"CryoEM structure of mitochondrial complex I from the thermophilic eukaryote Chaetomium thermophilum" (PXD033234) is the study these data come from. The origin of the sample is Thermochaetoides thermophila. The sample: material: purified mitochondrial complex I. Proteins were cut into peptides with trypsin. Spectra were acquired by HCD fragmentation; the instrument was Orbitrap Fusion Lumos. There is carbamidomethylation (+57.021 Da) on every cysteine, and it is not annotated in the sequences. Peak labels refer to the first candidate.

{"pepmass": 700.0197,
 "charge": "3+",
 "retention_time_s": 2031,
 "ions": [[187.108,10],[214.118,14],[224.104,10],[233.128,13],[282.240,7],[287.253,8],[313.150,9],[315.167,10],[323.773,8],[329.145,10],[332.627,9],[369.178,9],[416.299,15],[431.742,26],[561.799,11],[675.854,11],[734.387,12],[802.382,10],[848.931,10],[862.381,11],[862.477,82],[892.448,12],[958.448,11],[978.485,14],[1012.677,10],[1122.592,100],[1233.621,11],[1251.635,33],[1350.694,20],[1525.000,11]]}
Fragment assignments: b3 = 214.118; b4 = 315.167; y3 = 416.299; y7^2 = 431.742; y9^2 = 561.799; y11^2 = 675.854; y15^2 = 848.931; y7 = 862.477; y16^2 = 892.448; b11-H2O = 958.448; y18^2 = 978.485; y9 = 1122.592; y10-H2O = 1233.621; y10 = 1251.635; y11 = 1350.694
Plausible peptides:
* AAATSSSTAVEPYPGYELRK (confidence 0.90)
Formula: C92H144N24O32 | Error: -0.3 ppm | Organism: Chaetomium thermophilum | Neutral mass: 2097.037 Da | Cleavage: one end was not made by the enzyme